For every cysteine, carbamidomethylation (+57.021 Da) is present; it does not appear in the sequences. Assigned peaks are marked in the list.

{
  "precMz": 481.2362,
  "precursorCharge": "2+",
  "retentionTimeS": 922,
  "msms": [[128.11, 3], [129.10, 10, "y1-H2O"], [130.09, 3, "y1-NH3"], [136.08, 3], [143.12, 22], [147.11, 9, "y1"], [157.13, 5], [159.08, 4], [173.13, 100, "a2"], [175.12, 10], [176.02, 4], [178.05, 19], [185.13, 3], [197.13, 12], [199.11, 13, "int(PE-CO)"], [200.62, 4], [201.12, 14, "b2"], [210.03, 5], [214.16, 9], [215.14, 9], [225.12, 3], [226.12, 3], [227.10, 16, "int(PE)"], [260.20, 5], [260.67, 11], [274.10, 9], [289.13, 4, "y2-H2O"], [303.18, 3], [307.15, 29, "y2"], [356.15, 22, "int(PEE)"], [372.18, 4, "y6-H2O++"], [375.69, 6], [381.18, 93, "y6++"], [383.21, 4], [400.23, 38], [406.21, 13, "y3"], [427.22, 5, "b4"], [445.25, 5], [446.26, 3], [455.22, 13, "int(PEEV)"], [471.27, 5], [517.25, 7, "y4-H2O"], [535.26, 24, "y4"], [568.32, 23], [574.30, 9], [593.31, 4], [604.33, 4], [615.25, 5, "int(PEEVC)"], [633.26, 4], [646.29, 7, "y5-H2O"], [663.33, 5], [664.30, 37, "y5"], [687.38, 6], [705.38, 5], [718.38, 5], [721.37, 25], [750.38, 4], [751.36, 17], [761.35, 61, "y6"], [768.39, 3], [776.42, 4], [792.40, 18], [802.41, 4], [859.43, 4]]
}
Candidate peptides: {"SIPEEVCK": "99%"}
Modifications: only the fixed ones; Precursor mass error: -0.8 ppm; Intensity explained: 58%; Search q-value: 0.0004; Protein: LL-diaminopimelate aminotransferase (dapC, Q1Q3U7); Residues: 159-166; Species: Kuenenia stuttgartiensis; Precursor neutral mass: 960.458 Da; Order not fixed by the main ion series: S1-I2

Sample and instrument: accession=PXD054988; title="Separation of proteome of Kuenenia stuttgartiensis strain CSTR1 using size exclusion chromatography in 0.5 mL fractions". Taxonomy: Candidatus Kuenenia stuttgartensis. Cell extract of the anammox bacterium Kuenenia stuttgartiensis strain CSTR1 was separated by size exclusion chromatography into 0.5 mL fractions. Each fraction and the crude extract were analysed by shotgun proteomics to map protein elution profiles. Experimental condition: run type: fraction series; strain: CSTR1; material: cell extract; extract: size exclusion fraction F18 (0.5 mL); fraction: F18. Enzyme used for proteolysis: trypsin. Precursors were fragmented using HCD; instrument: Orbitrap Fusion.